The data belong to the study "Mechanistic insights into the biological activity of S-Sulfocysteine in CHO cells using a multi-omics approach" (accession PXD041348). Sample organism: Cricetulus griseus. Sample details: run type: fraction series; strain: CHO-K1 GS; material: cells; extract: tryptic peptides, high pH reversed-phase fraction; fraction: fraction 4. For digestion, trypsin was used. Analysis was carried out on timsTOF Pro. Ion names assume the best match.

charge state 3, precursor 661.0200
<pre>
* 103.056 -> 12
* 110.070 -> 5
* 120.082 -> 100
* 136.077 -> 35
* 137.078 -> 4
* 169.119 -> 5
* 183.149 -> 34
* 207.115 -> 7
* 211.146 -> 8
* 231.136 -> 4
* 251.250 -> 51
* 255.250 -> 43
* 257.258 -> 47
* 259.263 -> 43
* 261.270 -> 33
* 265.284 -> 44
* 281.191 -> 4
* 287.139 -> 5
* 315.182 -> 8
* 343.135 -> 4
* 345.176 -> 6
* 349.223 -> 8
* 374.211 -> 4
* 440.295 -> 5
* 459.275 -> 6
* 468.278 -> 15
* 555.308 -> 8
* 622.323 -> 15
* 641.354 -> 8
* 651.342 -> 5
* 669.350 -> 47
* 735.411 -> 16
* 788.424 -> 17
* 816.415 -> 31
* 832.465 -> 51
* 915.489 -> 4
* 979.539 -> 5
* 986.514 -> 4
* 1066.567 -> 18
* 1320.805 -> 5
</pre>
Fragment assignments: immonium F at 120.082; immonium Y at 136.077; b1 at 468.278; b2 at 555.308; y5 at 622.323; a3 at 641.354; b3-18 at 651.342; b3 at 669.350; y6 at 735.411; a4 at 788.424; b4 at 816.415; y7 at 832.465; b5 at 915.489; y8 at 979.539; y9 at 1066.567
Candidate: (+304.21)-YSNFVSFPLYLNGR (0.99)
Theoretical neutral mass: 1980.0430 Da
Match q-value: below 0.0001
Observed mass: 1980.038 Da
Order not shown by the fragments: Y10-R14